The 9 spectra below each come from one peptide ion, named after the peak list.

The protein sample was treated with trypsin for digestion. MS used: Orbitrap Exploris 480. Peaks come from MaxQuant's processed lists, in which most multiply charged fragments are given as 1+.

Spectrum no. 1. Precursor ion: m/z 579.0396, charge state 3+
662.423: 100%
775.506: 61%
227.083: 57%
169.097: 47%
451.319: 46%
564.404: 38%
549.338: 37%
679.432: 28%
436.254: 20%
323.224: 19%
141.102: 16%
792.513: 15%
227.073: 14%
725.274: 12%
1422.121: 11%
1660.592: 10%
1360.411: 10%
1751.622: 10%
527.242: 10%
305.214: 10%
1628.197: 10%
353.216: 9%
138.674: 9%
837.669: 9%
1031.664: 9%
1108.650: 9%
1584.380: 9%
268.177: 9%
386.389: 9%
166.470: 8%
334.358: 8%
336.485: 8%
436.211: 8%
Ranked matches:
#1 [TMTpro]-MLLIPAIDLK[TMTpro], probability 99%
Marked peaks:
ion	m/z
y1	451.319
y2	564.404
y3	679.432
y4	792.513
b1	436.254
b2	549.338
b3	662.423
b4	775.506
internal PA-CO	141.102
internal PA	169.097
cleaved tag	305.214

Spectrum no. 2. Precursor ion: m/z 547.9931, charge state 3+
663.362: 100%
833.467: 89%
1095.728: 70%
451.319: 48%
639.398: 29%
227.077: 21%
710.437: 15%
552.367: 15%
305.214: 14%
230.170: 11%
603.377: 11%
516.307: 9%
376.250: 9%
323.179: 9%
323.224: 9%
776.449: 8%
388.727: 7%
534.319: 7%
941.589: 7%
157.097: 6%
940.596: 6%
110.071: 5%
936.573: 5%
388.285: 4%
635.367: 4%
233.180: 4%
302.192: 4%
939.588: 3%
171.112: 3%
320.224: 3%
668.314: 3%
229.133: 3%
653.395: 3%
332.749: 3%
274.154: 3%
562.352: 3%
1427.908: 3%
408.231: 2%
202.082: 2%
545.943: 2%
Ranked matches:
#1 [TMTpro]-AGTEIGVASTK[TMTpro], probability 99%
Marked peaks:
ion	m/z
y1	451.319
y2	552.367
y3	639.398
y4	710.437
b1	376.250
b3	534.319
b4	663.362
b5	776.449
b6	833.467
b3-H2O	516.307
a4	635.367
internal GV	157.097
internal IG	171.112
cleaved tag	305.214

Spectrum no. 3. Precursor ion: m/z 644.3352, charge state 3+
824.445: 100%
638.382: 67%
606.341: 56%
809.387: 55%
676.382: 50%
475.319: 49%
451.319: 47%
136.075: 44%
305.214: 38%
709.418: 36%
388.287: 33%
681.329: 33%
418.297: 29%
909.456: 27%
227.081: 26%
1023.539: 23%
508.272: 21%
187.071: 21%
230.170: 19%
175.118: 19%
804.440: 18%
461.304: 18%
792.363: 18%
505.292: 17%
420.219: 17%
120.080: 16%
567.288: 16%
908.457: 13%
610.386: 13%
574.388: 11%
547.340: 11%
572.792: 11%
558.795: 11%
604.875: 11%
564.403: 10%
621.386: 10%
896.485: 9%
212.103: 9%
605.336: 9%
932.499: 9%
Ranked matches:
#1 [TMTpro]-LGYADAQVQNFGTSR, probability 99%
Marked peaks:
ion	m/z
y1	175.118
y4	420.219
y5	567.288
y6	681.329
y7	809.387
y8	908.457
b1	418.297
b2	475.319
b3	638.382
b4	709.418
b5	824.445
b7	1023.539
y7-NH3	792.363
a3	610.386
internal AD	187.071
imm. F	120.080
imm. Y	136.075
cleaved tag	305.214

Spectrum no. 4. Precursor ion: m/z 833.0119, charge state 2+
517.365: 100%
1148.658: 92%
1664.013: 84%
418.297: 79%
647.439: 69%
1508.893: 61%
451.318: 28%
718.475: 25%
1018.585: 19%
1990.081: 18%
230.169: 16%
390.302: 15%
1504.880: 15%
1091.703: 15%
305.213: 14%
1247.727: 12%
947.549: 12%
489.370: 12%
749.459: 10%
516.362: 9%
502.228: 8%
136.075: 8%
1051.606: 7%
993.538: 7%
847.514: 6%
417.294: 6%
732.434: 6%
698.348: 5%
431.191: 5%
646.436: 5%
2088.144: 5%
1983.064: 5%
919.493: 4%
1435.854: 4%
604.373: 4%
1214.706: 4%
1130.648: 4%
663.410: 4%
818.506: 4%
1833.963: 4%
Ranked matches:
#1 [TMTpro]-LVPGFEAPVK[TMTpro], probability 99%
Marked peaks:
ion	m/z
y1	451.318
y3	647.439
y4	718.475
y5	847.514
y7	1051.606
y8	1148.658
y9	1247.727
b1	418.297
b2	517.365
b5	818.506
b6	947.549
b7	1018.585
b9	1214.706
y8-H2O	1130.648
a1	390.302
a2	489.370
internal PGFE	431.191
internal PGFEA	502.228
cleaved tag	305.213

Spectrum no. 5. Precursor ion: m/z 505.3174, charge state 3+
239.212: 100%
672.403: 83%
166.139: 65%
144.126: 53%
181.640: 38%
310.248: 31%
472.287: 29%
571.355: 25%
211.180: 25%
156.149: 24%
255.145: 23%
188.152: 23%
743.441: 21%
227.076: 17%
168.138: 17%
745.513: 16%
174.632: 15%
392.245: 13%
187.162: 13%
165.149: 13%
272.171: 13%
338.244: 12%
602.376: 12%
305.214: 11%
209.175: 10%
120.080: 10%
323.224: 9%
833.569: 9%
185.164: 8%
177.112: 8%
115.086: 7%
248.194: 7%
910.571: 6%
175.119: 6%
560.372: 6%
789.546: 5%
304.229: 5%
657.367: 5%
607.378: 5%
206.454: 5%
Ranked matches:
#1 [TMTpro]-VVGTLGQILGPR, probability 90%
Marked peaks:
ion	m/z
y1	175.119
y2	272.171
b3	560.372
y2-NH3	255.145
cleaved tag	305.214

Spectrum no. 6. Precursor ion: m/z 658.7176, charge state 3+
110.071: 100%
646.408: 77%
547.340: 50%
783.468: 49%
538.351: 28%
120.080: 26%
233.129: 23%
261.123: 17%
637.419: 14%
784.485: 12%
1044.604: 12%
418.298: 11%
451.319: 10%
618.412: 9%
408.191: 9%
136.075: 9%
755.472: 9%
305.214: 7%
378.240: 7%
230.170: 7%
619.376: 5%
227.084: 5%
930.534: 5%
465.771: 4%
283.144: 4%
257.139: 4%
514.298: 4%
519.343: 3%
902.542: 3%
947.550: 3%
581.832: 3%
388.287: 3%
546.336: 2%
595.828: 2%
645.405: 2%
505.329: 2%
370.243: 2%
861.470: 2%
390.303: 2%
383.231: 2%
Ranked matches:
#1 [TMTpro]-IEVHFPYFVSK[TMTpro], probability 99%
Marked peaks:
ion	m/z
y1	451.319
y2	538.351
y3	637.419
y4	784.485
y5	947.550
y6	1044.604
b1	418.298
b2	547.340
b3	646.408
b4	783.468
b5	930.534
b5 2+	465.771
b6 2+	514.298
b7 2+	595.828
b4-H2O 2+	383.231
a1	390.303
a2	519.343
a3	618.412
a4	755.472
a5	902.542
internal PY-CO	233.129
internal PY	261.123
internal FPY	408.191
imm. H	110.071
imm. F	120.080
imm. Y	136.075
cleaved tag	305.214

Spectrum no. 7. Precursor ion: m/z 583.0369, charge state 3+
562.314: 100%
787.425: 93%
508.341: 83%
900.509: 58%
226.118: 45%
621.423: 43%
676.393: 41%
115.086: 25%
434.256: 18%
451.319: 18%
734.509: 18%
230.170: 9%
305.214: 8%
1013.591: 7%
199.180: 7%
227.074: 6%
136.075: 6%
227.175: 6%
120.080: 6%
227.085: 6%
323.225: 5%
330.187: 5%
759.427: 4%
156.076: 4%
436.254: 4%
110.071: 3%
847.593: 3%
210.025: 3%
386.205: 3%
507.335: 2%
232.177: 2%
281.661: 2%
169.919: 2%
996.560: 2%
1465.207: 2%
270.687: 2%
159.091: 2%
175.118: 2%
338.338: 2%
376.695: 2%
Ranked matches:
#1 [TMTpro]-EQPQLIILGK[TMTpro], probability 99%
Marked peaks:
ion	m/z
y1	451.319
y2	508.341
y3	621.423
y4	734.509
y5	847.593
b1	434.256
b2	562.314
b4	787.425
b5	900.509
b6	1013.591
b6-NH3	996.560
a4	759.427
internal LI-CO	199.180
internal QP	226.118
internal LI	227.175
cleaved tag	305.214

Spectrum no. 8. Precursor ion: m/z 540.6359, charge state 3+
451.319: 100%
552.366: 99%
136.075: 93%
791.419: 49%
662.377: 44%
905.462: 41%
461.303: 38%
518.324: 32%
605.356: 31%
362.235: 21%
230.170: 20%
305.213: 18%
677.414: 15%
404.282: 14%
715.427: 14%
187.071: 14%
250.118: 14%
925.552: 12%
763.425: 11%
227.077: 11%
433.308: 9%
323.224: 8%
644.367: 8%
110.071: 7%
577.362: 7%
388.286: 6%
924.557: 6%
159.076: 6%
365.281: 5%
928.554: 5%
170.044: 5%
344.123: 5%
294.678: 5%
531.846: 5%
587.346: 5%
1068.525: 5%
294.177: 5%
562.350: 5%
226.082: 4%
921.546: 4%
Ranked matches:
#1 [TMTpro]-GVGSGENYTK[TMTpro], probability 99%
Marked peaks:
ion	m/z
y1	451.319
y2	552.366
y3	715.427
b1	362.235
b2	461.303
b3	518.324
b4	605.356
b5	662.377
b6	791.419
b7	905.462
b8	1068.525
b4-H2O	587.346
b5-H2O	644.367
a2	433.308
a4	577.362
a6	763.425
internal GE-CO	159.076
internal GE	187.071
imm. Y	136.075
cleaved tag	305.213

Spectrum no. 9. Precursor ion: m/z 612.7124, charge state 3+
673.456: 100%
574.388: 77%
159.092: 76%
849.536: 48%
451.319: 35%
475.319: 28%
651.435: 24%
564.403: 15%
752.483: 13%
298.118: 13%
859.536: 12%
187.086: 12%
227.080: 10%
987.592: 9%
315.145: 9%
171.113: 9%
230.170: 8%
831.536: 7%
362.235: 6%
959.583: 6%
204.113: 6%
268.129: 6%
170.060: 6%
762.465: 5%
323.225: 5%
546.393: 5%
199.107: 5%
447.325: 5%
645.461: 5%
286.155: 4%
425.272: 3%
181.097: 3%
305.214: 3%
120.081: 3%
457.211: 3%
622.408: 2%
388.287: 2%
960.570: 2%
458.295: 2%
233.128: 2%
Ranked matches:
#1 [TMTpro]-GLVVWQPTSLK[TMTpro], probability 99%
Marked peaks:
ion	m/z
y1	451.319
y2	564.403
y3	651.435
y4	752.483
y5	849.536
y5 2+	425.272
b1	362.235
b2	475.319
b3	574.388
b4	673.456
b5	859.536
b6	987.592
y6-H2O	959.583
y6-NH3	960.570
a2	447.325
a3	546.393
a4	645.461
a5	831.536
internal PT-CO	171.113
internal PT-H2O	181.097
internal PT	199.107
internal VW	286.155
internal WQ	315.145
imm. W	159.092
cleaved tag	305.214